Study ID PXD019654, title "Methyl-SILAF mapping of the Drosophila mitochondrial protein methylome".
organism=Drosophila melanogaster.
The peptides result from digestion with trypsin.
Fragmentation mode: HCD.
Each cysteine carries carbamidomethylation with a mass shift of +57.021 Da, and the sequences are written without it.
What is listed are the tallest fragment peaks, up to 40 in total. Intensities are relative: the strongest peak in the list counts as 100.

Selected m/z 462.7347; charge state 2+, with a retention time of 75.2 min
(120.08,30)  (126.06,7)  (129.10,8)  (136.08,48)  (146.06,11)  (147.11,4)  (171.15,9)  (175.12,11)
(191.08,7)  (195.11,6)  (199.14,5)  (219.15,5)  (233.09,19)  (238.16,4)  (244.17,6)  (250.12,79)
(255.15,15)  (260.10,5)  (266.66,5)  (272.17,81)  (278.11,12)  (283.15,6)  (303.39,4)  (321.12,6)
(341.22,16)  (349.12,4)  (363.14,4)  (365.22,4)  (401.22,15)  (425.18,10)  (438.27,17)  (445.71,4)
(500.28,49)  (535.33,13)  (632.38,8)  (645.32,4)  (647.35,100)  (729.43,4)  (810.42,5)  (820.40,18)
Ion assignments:
| m/z | ion |
|---|---|
| 175.12 | y1 +R |
| 272.17 | y2 +P |
| 401.22 | y3 +E |
| 500.28 | y4 +V |
| 647.35 | y5 +F |
| 810.42 | y6 +Y |
| 278.11 | b2 +NY |
| 425.18 | b3 +F |
| 255.15 | y2-NH3 |
| 260.10 | b2-H2O |
| 250.12 | a2 |
| 120.08 | imm F |
| 136.08 | imm Y |
Ranking:
- NYFVEPR, probability 0.99
Precursor error: +5.1 ppm; Share of listed intensity explained: 69%; Backbone bonds with an ion: 6 of 6; Organism: Drosophila melanogaster; Stretches of unproven order: none
Probable co-eluting peptide: VVYTPPPPPPPPK (3+, m/z 462.60): y1 147.11, b2 199.14, y2 244.17, y3 341.22, y4 438.27, y5 535.33, y6 632.38, y7 729.43